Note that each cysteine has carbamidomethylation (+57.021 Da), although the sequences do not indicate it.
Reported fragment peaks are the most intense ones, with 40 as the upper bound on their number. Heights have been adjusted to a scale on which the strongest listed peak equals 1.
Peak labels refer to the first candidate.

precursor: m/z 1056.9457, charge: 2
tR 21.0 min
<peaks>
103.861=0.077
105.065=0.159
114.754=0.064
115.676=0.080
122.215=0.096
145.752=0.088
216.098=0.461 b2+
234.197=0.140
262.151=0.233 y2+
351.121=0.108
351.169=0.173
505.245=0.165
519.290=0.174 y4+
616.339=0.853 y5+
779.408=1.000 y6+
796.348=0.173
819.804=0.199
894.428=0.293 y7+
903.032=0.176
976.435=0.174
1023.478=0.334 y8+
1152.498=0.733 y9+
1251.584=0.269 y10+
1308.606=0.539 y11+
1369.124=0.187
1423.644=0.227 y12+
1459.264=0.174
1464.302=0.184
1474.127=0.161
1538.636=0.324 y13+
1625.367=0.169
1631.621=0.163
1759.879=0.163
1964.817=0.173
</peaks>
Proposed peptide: SQEETDDGVEEDYPEKSR
How sure: 99%
Other contenders: n/a
Chemical formula: C85H129N23O40
Calculated mass: 2111.8767 Da
Intensity explained: 63%
Neutral mass: 2111.877 Da
Residues the ladder does not order: S1-Q2, E3-T5, E15-K16, S17-R18

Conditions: The sample: run type: standard. Fragmentation mode: HCD. No biological sample was used; the peptides were synthesised.